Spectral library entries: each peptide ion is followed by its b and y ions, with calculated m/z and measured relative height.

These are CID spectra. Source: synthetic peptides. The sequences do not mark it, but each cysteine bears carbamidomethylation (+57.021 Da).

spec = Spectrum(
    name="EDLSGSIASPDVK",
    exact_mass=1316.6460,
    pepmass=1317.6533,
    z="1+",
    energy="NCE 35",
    mzs=np.array([445.193,458.261,502.214,545.293,589.246,616.330,702.330,729.414,773.368,816.446,860.400,873.468,960.500,1072.479,1073.584,1171.548,1188.611]),
    intensities=np.array([2,296,11,234,32,228,72,89,62,62,122,131,86,226,1000,143,132]),
    annotation=["b_4","y_4","b_5","y_5","b_6","y_6","b_7","y_7","b_8","y_8","b_9","y_9","y_10","b_11","y_11","b_12","y_12"]
)

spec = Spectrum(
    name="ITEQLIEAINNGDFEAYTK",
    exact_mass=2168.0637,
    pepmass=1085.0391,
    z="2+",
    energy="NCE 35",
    mzs=np.array([344.182,411.224,472.240,482.261,579.757,585.324,611.304,636.299,698.408,736.339,758.372,827.451,849.423,873.399,898.488,913.452,930.420,977.973,1011.572,1028.497,1044.463,1125.615,1158.506,1239.658,1271.590,1296.679,1342.627,1411.706,1471.670,1558.775,1584.754,1687.817,1697.838,1758.854,1825.897,1921.918]),
    intensities=np.array([10,91,51,116,19,124,96,16,141,23,157,131,21,109,381,108,241,105,487,61,362,76,1000,100,385,19,441,71,447,36,153,81,33,84,6,76]),
    annotation=["b_3","y_3","b_4","y_4","y_10++","b_5","y_5","y_11++","b_6","y_13++","y_6","b_7","y_15++","y_7","b_8","y_16++","y_8","y_17++","b_9","y_18++","y_9","b_10","y_10","b_11","y_11","b_12","y_12","b_13","y_13","b_14","y_14","b_15","y_15","b_16","y_16","b_17"]
)

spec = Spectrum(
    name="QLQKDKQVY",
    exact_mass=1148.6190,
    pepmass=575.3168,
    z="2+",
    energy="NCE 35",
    mzs=np.array([182.081,242.150,281.150,326.669,370.208,371.216,390.716,409.208,435.246,454.745,484.780,498.303,511.287,537.303,613.330,652.330,741.425,780.425,869.484,908.484,968.552,1021.568]),
    intensities=np.array([129,128,315,2,109,38,4,183,139,95,1000,28,123,359,194,303,234,263,167,281,18,10]),
    annotation=["y_1","b_2","y_2","y_5++","b_3","b_6++","y_6++","y_3","b_7++","y_7++","b_8++","b_4","y_8++","y_4","b_5","y_5","b_6","y_6","b_7","y_7","b_8","y_8"]
)

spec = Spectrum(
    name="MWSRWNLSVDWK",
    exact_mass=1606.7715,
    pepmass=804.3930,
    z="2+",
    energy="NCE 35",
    mzs=np.array([318.127,333.192,374.205,405.159,431.195,431.227,448.219,524.267,531.253,547.287,561.260,580.787,602.317,634.320,638.301,645.833,731.340,738.873,747.340,747.404,861.382,861.446,974.466,1047.526,1061.499,1160.567,1203.627,1275.594,1290.659,1461.673,1476.738]),
    intensities=np.array([10,369,2,3,9,9,64,3,7,27,27,2,7,86,20,25,53,27,65,65,67,67,129,29,51,164,9,1000,20,81,1]),
    annotation=["b_2","y_2","y_6++","b_3","b_6++","y_7++","y_3","y_8++","b_8++","y_4","b_4","b_9++","y_9++","y_5","b_10++","y_10++","b_11++","y_11++","b_5","y_6","b_6","y_7","b_7","y_8","b_8","b_9","y_9","b_10","y_10","b_11","y_11"]
)

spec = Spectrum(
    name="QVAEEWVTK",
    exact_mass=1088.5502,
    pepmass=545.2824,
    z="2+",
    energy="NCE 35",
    mzs=np.array([228.134,248.160,267.158,299.171,347.229,396.200,428.214,431.719,481.253,533.308,557.257,662.351,743.336,791.393,842.404,862.430,943.452,961.499]),
    intensities=np.array([88,222,3,16,161,17,14,510,9,328,15,1000,5,317,21,585,15,9]),
    annotation=["b_2","y_2","y_4++","b_3","y_3","y_6++","b_4","y_7++","y_8++","y_4","b_5","y_5","b_6","y_6","b_7","y_7","b_8","y_8"]
)

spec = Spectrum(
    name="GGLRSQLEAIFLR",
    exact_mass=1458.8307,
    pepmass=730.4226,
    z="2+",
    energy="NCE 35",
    mzs=np.array([228.134,288.203,300.167,384.235,421.230,431.263,435.271,456.749,471.267,495.293,513.291,548.355,586.825,599.326,616.859,619.393,643.367,673.401,701.912,712.410,748.435,841.453,861.519,912.490,989.578,1025.574,1076.610,1172.642,1232.711,1285.726,1345.795]),
    intensities=np.array([26,58,3,153,20,4,220,123,53,32,58,145,117,150,53,1000,22,147,44,280,353,771,416,496,266,677,841,427,2,401,5]),
    annotation=["b_3","y_2","b_6++","b_4","b_8++","y_7++","y_3","b_9++","b_5","y_8++","b_10++","y_4","b_11++","b_6","y_10++","y_5","b_12++","y_11++","y_12++","b_7","y_6","b_8","y_7","b_9","y_8","b_10","y_9","b_11","y_10","b_12","y_11"]
)

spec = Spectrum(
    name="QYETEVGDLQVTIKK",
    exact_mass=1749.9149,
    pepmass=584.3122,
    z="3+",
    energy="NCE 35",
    mzs=np.array([245.173,275.208,292.129,388.292,415.279,421.172,472.792,489.340,501.303,522.219,550.837,588.408,615.359,651.262,665.882,716.466,730.404,750.330,802.912,807.352,811.935,829.551,922.379,944.578,1001.599,1163.521,1459.800]),
    intensities=np.array([18,197,35,39,225,51,65,110,976,141,1000,49,893,58,874,109,882,39,107,41,114,11,90,22,22,4,7]),
    annotation=["y_4++","y_2","b_2","y_3","y_7++","b_3","y_8++","y_4","y_9++","b_4","y_10++","y_5","y_11++","b_5","y_12++","y_6","y_13++","b_6","b_14++","b_7","y_14++","y_7","b_8","y_8","y_9","b_10","y_13"]
)

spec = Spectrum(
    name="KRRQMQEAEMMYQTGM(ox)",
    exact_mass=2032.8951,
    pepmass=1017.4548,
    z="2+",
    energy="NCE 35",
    mzs=np.array([324.122,441.304,452.181,569.363,579.296,615.244,644.816,700.404,710.336,746.285,791.868,828.462,855.897,875.357,877.325,906.421,934.932,953.407,957.505,1006.368,1028.542,1077.405,1157.584,1206.448,1288.625,1334.506,1419.665,1582.729,1593.605,1749.706]),
    intensities=np.array([7,55,8,10,93,39,40,30,18,47,126,113,96,28,67,106,535,1000,300,3,59,67,200,23,46,6,21,9,5,42]),
    annotation=["y_3","b_3","y_4","b_4","b_9++","y_5","b_10++","b_5","b_11++","y_6","b_12++","b_6","b_13++","y_14++","y_7","b_14++","b_15++","y_15++","b_7","y_8","b_8","y_9","b_9","y_10","b_10","y_11","b_11","b_12","y_13","y_14"]
)

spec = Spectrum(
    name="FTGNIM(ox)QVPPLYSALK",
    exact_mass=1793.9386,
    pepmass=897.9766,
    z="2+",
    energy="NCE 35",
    mzs=np.array([260.197,306.145,331.234,418.266,420.188,444.763,494.297,533.272,558.327,581.329,631.844,680.307,688.386,694.413,745.408,773.919,791.466,808.366,824.442,888.519,907.434,987.587,1004.487,1101.540,1115.646,1214.624,1262.681,1375.765,1377.687,1464.719,1489.808,1535.756,1546.830,1647.877,1648.840]),
    intensities=np.array([2,1,3,23,11,2,2,39,4,41,13,33,6,4,7,30,66,53,8,1000,88,122,11,1,85,24,158,29,22,7,2,5,2,1,11]),
    annotation=["y_2","b_3","y_3","y_4","b_4","y_8++","y_9++","b_5","y_10++","y_5","y_11++","b_6","y_12++","y_6","y_13++","y_14++","y_7","b_7","y_15++","y_8","b_8","y_9","b_9","b_10","y_10","b_11","y_11","y_12","b_12","b_13","y_13","b_14","y_14","y_15","b_15"]
)

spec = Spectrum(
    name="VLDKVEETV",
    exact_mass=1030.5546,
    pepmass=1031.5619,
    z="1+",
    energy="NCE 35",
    mzs=np.array([328.187,348.177,456.282,477.219,555.350,576.288,684.393,704.383,813.435,819.409,914.483,932.494]),
    intensities=np.array([19,4,156,2,471,9,424,147,1000,167,975,86]),
    annotation=["b_3","y_3","b_4","y_4","b_5","y_5","b_6","y_6","b_7","y_7","b_8","y_8"]
)